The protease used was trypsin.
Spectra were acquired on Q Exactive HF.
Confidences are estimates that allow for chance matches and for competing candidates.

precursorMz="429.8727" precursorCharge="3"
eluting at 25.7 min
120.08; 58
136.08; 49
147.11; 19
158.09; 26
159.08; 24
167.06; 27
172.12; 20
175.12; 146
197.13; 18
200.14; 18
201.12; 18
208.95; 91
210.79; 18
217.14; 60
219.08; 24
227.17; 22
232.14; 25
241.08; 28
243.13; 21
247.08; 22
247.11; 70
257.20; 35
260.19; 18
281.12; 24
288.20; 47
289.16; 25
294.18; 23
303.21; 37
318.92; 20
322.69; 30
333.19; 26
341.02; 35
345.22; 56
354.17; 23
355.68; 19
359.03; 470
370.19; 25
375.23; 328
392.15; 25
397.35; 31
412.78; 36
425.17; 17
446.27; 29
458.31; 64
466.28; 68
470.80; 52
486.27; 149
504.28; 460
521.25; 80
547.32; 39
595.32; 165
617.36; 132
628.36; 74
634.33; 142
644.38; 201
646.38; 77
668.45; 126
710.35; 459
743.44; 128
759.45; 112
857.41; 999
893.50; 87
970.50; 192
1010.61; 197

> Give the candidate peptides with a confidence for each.
ADMIFDEYKR 0.99

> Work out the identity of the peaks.
120.08 -> imm(F); 136.08 -> imm(Y); 158.09 -> y1-NH3; 159.08 -> a2; 175.12 -> y1; 289.16 -> y4-H2O(2+); 303.21 -> y2; 355.68 -> y5(2+); 392.15 -> internal FDE; 466.28 -> y3; 595.32 -> y4; 710.35 -> y5; 857.41 -> y6; 970.50 -> y7